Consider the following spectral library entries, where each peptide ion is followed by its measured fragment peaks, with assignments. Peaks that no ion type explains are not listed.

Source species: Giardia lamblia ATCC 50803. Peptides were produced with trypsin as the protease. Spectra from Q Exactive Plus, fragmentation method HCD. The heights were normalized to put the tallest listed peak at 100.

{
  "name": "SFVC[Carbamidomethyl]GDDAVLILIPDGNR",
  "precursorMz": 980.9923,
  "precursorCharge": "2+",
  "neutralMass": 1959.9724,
  "data": [[175.119, 14, "y1"], [183.149, 5, "int IP-CO"], [207.112, 6, "a2"], [211.145, 4, "int IP"], [213.088, 3, "int PD"], [235.107, 24, "b2"], [333.085, 5, "int C[Carbamidomethyl]GD"], [334.175, 5, "b3"], [346.183, 26, "y3"], [558.263, 100, "y5"], [671.352, 36, "y6"], [784.430, 47, "y7"], [834.309, 5, "b8-H2O"], [852.324, 6, "b8"], [897.514, 26, "y8"], [933.379, 5, "b9-H2O"], [951.388, 4, "b9"], [1010.605, 34, "y9"], [1109.675, 7, "y10"], [1177.568, 5, "b11"], [1295.719, 5, "y12"], [1467.763, 14, "y14"], [1627.810, 6, "y15"]]
}
How sure: 0.99

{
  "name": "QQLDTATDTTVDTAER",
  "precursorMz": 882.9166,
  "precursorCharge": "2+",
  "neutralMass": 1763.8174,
  "data": [[145.097, 5, "int TA-CO"], [173.092, 6, "int TA"], [175.119, 25, "y1"], [199.070, 3, "int DT-H2O"], [217.082, 8, "int DT"], [239.114, 25, "b2-H2O"], [240.098, 54, "b2-NH3"], [257.124, 35, "b2"], [304.161, 5, "y2"], [312.155, 10, "int LDT-H2O"], [330.165, 6, "int LDT"], [352.198, 13, "b3-H2O"], [353.182, 24, "b3-NH3"], [370.209, 11, "b3"], [375.198, 9, "y3"], [467.225, 22, "b4-H2O"], [468.213, 12, "b4-NH3"], [476.247, 39, "y4"], [485.236, 5, "b4"], [569.258, 22, "b5-NH3"], [591.274, 24, "y5"], [639.307, 4, "b6-H2O"], [640.300, 6, "b6-NH3"], [690.343, 14, "y6"], [741.344, 4, "b7-NH3"], [791.392, 19, "y7"], [809.880, 4, "y15-H2O^2"], [855.389, 7, "b8-H2O"], [873.912, 100, "p-H2O^2"], [892.437, 43, "y8"], [1007.466, 39, "y9"], [1090.497, 6, "y10-H2O"], [1108.511, 77, "y10"], [1161.530, 6, "y11-H2O"], [1179.550, 50, "y11"], [1271.578, 3, "b12-H2O"], [1280.597, 42, "y12"], [1377.622, 5, "y13-H2O"], [1395.626, 44, "y13"], [1508.706, 41, "y14"]]
}
How sure: 0.99

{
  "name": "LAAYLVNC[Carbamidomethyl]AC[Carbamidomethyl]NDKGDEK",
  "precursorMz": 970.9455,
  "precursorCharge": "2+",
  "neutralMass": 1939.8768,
  "data": [[136.076, 18, "immonium Y"], [147.113, 13, "y1"], [157.133, 12, "a2"], [185.128, 40, "b2"], [207.112, 9, "int AY-CO"], [235.108, 14, "int AY"], [249.159, 7, "int YL-CO"], [256.165, 60, "b3"], [258.145, 28, "y2-H2O"], [276.155, 32, "y2"], [277.155, 16, "int YL"], [306.145, 21, "int AAY"], [348.191, 29, "int AYL"], [391.182, 6, "y3"], [391.233, 43, "a4"], [419.228, 61, "b4"], [448.204, 28, "y4"], [504.319, 22, "a5"], [532.312, 32, "b5"], [576.299, 31, "y5"], [631.383, 13, "b6"], [655.756, 7, "y11^2"], [691.325, 9, "y6"], [705.291, 12, "y12^2"], [761.837, 13, "y13^2"], [805.370, 13, "y7"], [843.367, 20, "y14^2"], [878.891, 15, "y15^2"], [914.405, 3, "y16^2"], [962.438, 12, "p-NH3^2"], [965.398, 19, "y8"], [1036.436, 25, "y9"], [1196.469, 38, "y10"], [1293.491, 20, "y11-NH3"], [1310.510, 100, "y11"], [1392.562, 12, "y12-NH3"], [1409.579, 65, "y12"], [1505.638, 8, "y13-NH3"], [1522.667, 31, "y13"]]
}
How sure: 0.99

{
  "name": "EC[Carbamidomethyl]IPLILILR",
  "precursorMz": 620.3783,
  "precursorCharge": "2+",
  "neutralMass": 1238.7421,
  "data": [[86.097, 97, "immonium L/I"], [102.055, 6, "a1"], [175.119, 8, "y1"], [183.149, 10, "int IP-CO"], [199.180, 3, "int LI-CO"], [211.144, 11, "int IP"], [227.175, 3, "int LI"], [262.084, 6, "a2"], [272.069, 22, "b2-H2O"], [288.203, 3, "y2"], [290.080, 42, "b2"], [324.228, 4, "int IPL"], [385.152, 3, "b3-H2O"], [401.286, 5, "y3"], [419.298, 10, "y7^2"], [437.310, 3, "int IPLI"], [514.371, 9, "y4"], [627.454, 13, "y5"], [740.537, 6, "y6"], [837.591, 100, "y7"], [950.679, 10, "y8"]]
}
How sure: 0.99

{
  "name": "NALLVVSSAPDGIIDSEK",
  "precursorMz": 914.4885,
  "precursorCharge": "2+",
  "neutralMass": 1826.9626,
  "data": [[147.112, 3, "y1"], [158.092, 7, "a2"], [186.087, 20, "b2"], [213.159, 4, "int LV"], [227.175, 7, "int LL"], [271.176, 21, "a3"], [281.161, 4, "b3-H2O"], [282.144, 4, "b3-NH3"], [298.212, 6, "int ALL"], [299.171, 100, "b3"], [326.244, 4, "int LLV"], [363.187, 8, "y3"], [383.193, 4, "int PDGI"], [395.228, 6, "b4-NH3"], [397.278, 3, "int ALLV"], [412.255, 60, "b4"], [478.214, 14, "y4"], [483.330, 6, "a5"], [494.296, 13, "b5-NH3"], [496.277, 3, "int PDGII"], [511.324, 35, "b5"], [591.298, 18, "y5"], [610.391, 10, "b6"], [611.303, 9, "int PDGIID"], [697.426, 3, "b7"], [761.403, 27, "y7"], [876.432, 3, "y8"], [955.476, 7, "y9-H2O"], [973.483, 72, "y9"], [1044.519, 29, "y10"], [1131.553, 27, "y11"], [1200.576, 4, "y12-H2O"], [1218.585, 58, "y12"], [1299.646, 3, "y13-H2O"], [1317.654, 55, "y13"], [1416.723, 28, "y14"], [1529.806, 11, "y15"]]
}
How sure: 0.99